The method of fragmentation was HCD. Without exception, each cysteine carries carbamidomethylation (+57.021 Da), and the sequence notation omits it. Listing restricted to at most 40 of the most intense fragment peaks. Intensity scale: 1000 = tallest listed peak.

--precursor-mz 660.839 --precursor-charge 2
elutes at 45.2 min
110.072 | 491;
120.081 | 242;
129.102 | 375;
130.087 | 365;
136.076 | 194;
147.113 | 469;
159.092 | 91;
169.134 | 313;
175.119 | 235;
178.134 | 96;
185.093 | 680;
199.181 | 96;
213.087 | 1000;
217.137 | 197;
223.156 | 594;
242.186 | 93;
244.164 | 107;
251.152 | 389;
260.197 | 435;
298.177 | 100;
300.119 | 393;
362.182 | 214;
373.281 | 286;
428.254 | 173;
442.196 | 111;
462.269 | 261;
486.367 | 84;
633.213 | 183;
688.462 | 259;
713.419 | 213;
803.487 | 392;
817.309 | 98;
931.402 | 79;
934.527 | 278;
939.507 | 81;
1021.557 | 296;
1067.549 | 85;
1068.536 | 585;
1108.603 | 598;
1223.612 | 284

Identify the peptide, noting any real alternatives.
PDSSMDTTLILK
Estimated confidence: confident

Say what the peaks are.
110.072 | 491 ?;
120.081 | 242 ?;
129.102 | 375 y1-H2O;
130.087 | 365 y1-NH3;
136.076 | 194 ?;
147.113 | 469 y1;
159.092 | 91 ?;
169.134 | 313 ?;
175.119 | 235 ?;
178.134 | 96 ?;
185.093 | 680 a2;
199.181 | 96 ?;
213.087 | 1000 b2;
217.137 | 197 ?;
223.156 | 594 ?;
242.186 | 93 y2-H2O;
244.164 | 107 ?;
251.152 | 389 ?;
260.197 | 435 y2;
298.177 | 100 ?;
300.119 | 393 b3;
362.182 | 214 ?;
373.281 | 286 y3;
428.254 | 173 ?;
442.196 | 111 ?;
462.269 | 261 ?;
486.367 | 84 y4;
633.213 | 183 b6;
688.462 | 259 y6;
713.419 | 213 ?;
803.487 | 392 y7;
817.309 | 98 b8-H2O;
931.402 | 79 ?;
934.527 | 278 y8;
939.507 | 81 ?;
1021.557 | 296 y9;
1067.549 | 85 ?;
1068.536 | 585 ?;
1108.603 | 598 y10;
1223.612 | 284 y11

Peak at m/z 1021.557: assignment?
Ion: y9. m/z: 1021.557. Corresponds to the last 9 residues (SMDTTLILK), charge 1+.